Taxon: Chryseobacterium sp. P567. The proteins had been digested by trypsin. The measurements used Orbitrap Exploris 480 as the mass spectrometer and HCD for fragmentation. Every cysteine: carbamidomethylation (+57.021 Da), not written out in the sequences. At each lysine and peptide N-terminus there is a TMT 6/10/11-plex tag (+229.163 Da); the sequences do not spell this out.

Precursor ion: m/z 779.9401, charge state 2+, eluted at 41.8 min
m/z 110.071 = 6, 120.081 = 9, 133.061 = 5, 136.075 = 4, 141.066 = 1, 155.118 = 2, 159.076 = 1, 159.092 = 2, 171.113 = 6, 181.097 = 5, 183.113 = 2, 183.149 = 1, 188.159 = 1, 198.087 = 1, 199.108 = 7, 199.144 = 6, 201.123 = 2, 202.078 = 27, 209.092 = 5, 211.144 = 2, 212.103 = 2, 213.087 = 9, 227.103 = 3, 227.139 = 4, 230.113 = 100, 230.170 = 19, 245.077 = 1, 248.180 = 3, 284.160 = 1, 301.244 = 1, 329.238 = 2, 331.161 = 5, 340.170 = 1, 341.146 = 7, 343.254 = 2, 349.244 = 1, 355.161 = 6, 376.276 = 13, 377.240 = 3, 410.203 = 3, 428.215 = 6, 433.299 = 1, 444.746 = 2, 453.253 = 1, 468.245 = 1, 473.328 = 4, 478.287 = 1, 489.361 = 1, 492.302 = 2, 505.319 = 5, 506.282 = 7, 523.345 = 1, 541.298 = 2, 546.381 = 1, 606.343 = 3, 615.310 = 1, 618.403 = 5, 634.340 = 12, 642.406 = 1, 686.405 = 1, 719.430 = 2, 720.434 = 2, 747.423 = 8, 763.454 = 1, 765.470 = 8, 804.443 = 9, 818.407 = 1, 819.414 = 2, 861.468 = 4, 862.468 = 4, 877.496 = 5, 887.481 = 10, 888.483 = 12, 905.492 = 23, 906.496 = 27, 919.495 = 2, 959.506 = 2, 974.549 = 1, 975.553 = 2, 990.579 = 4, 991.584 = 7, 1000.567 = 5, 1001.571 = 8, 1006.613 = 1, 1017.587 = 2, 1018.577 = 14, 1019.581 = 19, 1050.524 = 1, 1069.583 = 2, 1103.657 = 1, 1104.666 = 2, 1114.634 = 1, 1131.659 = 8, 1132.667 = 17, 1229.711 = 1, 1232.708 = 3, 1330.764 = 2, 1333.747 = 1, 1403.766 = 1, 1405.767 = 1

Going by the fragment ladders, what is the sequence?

The precursor at m/z 779.9401 with charge 2+ has a neutral mass of 1557.866 Da.

Take water plus a proton (19.018) as the start and read the y series from the C-terminus:
y1 133.061: +114.043 = N
y2 230.113: +97.052 = P
y3 331.161: +101.048 = T
y4 428.215: +97.054 = P
y5 541.298: +113.083 = L/I
MH+ - last y ion: 1017.57 = a gap, not read here

b-ion ladder, read starting at the N-terminus, from a single proton (1.007):
b1 377.240: +376.233 = F with the terminal +229.16
b2 506.282: +129.042 = E
b3 634.340: +128.058 = Q
b4 747.423: +113.083 = L/I
b5 804.443: +57.020 = G
b6 905.492: +101.049 = T
b7 1018.577: +113.085 = L/I
b8 1131.659: +113.082 = L/I

Calculated mass 1557.861 Da; matched peptide FEQLGTILPTPN. Caveat: nothing in these steps tells L from I.

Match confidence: 99%
What each peak is: 230.113 is y2 | 906.496 is b6+i | 905.492 is b6 | 230.170 is intact tag | 1018.577 is b7 | 634.340 is b3 | 887.481 is b6-H2O | 804.443 is b5 | 213.087 is y2-NH3 | 120.081 is F immonium | 747.423 is b4 | 1131.659 is b8 | 506.282 is b2 | 199.108 is internal PT | 171.113 is internal LG | 428.215 is y4 | 181.097 is internal PT-H2O | 1000.567 is b7-H2O | 133.061 is y1 | 877.496 is a6 | 331.161 is y3 | 990.579 is a7 | 377.240 is b1 | 410.203 is y4-H2O | 606.343 is a3 | 212.103 is y2-H2O | 211.144 is internal LP | 719.430 is a4 | 541.298 is y5 | 349.244 is a1 | 183.149 is internal LP-CO | 1114.634 is b8-NH3 | 159.076 is internal GT | 478.287 is a2 | 141.066 is internal GT-H2O